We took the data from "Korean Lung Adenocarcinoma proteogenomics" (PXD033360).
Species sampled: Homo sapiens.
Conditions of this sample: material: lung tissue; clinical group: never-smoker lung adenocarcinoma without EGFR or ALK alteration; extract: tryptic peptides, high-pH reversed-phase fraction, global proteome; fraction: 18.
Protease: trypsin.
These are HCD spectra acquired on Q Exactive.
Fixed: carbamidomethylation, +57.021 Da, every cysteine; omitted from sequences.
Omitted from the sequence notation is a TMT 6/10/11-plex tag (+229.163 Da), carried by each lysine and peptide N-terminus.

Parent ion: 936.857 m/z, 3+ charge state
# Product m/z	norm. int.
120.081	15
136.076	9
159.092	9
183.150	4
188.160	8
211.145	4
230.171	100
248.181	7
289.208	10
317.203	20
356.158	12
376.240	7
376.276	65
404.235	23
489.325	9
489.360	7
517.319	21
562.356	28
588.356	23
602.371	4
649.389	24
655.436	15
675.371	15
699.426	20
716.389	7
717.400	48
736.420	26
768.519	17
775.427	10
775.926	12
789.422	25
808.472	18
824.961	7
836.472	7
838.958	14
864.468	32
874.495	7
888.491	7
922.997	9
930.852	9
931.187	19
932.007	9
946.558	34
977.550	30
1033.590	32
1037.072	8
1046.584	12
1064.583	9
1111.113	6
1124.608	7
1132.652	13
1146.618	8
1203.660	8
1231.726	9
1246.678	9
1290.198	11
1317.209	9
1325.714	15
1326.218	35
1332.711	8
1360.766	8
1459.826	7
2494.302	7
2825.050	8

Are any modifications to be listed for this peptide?
No reportable modification.

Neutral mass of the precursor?
2807.549 Da [(m/z − 1.00728) × 3].

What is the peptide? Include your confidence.
SSLAEFISERVEVVSPLSSWK - confident, 99%

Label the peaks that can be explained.
immonium F = 120.081, immonium W = 159.092, int(PL-CO) = 183.150, int(PL) = 211.145, whole tag = 230.171, a1 = 289.208, b1 = 317.203, a2 = 376.240, y1 = 376.276, b2 = 404.235, a3 = 489.325, b3 = 517.319, y2 = 562.356, b4 = 588.356, y3 = 649.389, b10^2 = 675.371, b11-NH3^2 = 716.389, b5 = 717.400, y4 = 736.420, b12^2 = 789.422, y12^2 = 808.472, a6 = 836.472, b13^2 = 838.958, b6 = 864.468, b14^2 = 888.491, b15-H2O^2 = 922.997, parent-H2O^3 = 930.852, parent-NH3^3 = 931.187, b15^2 = 932.007, y6 = 946.558, b7 = 977.550, y7 = 1033.590, b17^2 = 1037.072, y16^2 = 1046.584, b8 = 1064.583, y17^2 = 1111.113, y8 = 1132.652, y18^2 = 1146.618, y9 = 1231.726, y20^2 = 1246.678, b10-NH3 = 1332.711, y10 = 1360.766, y11 = 1459.826

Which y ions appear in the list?
y1, y2, y3, y4, y6, y7, y8, y9, y10, y11, y12, y16, y17, y18 and y20.